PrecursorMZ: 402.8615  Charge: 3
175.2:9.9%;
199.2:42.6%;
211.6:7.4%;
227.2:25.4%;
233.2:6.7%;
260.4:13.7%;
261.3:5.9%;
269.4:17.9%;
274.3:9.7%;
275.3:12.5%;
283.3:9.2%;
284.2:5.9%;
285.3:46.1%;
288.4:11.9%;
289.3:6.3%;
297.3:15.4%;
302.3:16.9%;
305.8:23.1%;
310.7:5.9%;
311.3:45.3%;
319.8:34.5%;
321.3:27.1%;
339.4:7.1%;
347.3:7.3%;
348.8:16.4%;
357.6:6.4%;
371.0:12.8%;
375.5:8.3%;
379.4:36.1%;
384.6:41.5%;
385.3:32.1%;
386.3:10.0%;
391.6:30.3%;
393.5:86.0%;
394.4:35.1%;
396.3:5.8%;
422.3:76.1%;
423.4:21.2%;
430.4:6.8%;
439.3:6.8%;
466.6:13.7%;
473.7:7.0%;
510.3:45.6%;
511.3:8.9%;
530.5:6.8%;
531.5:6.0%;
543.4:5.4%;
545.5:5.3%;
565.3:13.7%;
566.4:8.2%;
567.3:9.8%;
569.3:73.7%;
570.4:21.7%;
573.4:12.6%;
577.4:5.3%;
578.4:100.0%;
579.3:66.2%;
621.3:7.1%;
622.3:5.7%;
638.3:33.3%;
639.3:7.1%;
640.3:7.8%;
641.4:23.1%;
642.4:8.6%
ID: WHDQAFFQK
Estimated confidence: confident, 99%
Modified residues: none; Calculated mass: 1205.5618 Da; Intensity explained: 33%; Backbone bonds with an ion: 5 of 8
Peak assignments: y2 = 275.3; y4(2+) = 285.3; b5(2+) = 319.8; b6(2+) = 393.5; y3 = 422.3; y3+i = 423.4; b3 = 439.3; b7(2+) = 466.6; b4 = 567.3; y4 = 569.3; y4+i = 570.4; b5 = 638.3; b5+i = 639.3; y5 = 640.3

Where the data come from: Organisms in this study: Bathymodiolus thermophilus and Bathymodiolus azoricus. Sample conditions: material: gill tissue. Protease for the digest: trypsin. Fragments were measured at unit resolution, so match them within 0.5 m/z.